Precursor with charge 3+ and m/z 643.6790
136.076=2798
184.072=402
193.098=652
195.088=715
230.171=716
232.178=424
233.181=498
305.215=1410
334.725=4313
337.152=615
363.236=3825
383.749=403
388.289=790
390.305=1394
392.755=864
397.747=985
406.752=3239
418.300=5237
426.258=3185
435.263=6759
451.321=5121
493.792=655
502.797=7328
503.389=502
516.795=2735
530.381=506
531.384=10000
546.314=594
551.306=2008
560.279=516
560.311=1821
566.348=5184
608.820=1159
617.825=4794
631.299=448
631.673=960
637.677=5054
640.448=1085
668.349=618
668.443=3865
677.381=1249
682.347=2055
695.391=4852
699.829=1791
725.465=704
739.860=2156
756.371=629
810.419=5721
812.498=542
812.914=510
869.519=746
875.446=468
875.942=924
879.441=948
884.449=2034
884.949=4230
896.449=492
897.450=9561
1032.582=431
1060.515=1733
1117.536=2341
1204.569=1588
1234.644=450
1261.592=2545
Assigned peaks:
* 136.076 = imm Y
* 195.088 = int HG
* 305.215 = tag ion
* 334.725 = b3 2+
* 363.236 = b4 2+
* 390.305 = a1
* 397.747 = b5-H2O 2+
* 406.752 = b5 2+
* 418.300 = b1
* 426.258 = b6-H2O 2+
* 435.263 = b6 2+
* 451.321 = y1
* 503.389 = a2
* 516.795 = b7 2+
* 531.384 = b2
* 551.306 = b8-H2O 2+
* 560.311 = b8 2+
* 566.348 = y2
* 608.820 = b9-H2O 2+
* 617.825 = b9 2+
* 631.299 = y9 2+
* 637.677 = precursor-H2O 3+
* 640.448 = a3
* 668.443 = b3
* 677.381 = y3-H2O
* 682.347 = b10 2+
* 695.391 = y3
* 699.829 = y10 2+
* 725.465 = b4
* 739.860 = b11 2+
* 756.371 = y11 2+
* 810.419 = y4
* 812.498 = b5
* 869.519 = b6
* 879.441 = y5-H2O
* 897.450 = y5
* 1032.582 = b7
* 1060.515 = y6
* 1117.536 = y7
* 1204.569 = y8
* 1234.644 = b9
* 1261.592 = y9
Best match: (+304.21)-IIHGSGYSDEDK(+304.21) [99%]
Formula: C72[13C]14H135N17[15N]4O28; Theoretical neutral mass: 1928.0137 Da; Share of listed intensity explained: 82%; Bond coverage: 11 of 11; Taxon: Mus musculus; Neutral mass: 1928.015 Da

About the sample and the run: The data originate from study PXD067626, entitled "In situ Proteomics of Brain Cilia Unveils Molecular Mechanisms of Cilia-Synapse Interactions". The sample analysed here came from Mus musculus. Recorded for this sample: extract: streptavidin-enriched biotinylated proteins; fraction: fraction 7. The protease used was trypsin. Tandem mass spectra were obtained by HCD.